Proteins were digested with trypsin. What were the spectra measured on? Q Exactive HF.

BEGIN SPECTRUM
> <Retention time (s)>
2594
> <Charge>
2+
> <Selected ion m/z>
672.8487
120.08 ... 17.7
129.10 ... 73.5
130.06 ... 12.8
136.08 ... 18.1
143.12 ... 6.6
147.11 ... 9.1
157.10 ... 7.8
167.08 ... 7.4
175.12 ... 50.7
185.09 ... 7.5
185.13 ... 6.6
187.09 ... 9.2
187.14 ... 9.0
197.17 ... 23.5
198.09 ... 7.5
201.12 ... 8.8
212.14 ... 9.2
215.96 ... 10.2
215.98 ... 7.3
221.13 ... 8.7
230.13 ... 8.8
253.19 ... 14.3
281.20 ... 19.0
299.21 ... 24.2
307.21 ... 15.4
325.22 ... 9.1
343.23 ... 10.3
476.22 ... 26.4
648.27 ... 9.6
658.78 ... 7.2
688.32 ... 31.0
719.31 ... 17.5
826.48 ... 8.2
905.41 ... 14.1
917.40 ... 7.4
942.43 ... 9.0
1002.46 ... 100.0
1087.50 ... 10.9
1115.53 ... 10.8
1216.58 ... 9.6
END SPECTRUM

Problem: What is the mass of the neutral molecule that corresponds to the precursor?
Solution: From (m/z − 1.00728) × 2 we get 1343.683 Da.

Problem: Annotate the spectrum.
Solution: y1 (175.12) | b2-H2O (212.14) | b3-H2O (325.22) | b3 (343.23) | y3 (476.22) | y5 (648.27) | y6 (719.31) | y8 (905.41) | y9 (1002.46) | y10 (1115.53) | y11 (1216.58)

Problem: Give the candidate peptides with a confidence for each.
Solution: KTIPSVAGDWDR (99%)

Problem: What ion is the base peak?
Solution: m/z 1002.46 = y9; the last 9 residues (PSVAGDWDR), charge 1+.

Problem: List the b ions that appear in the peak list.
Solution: b3.

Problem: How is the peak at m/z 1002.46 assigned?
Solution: The ion at m/z 1002.46 is y9, corresponding to the last 9 residues (PSVAGDWDR), charge 1+.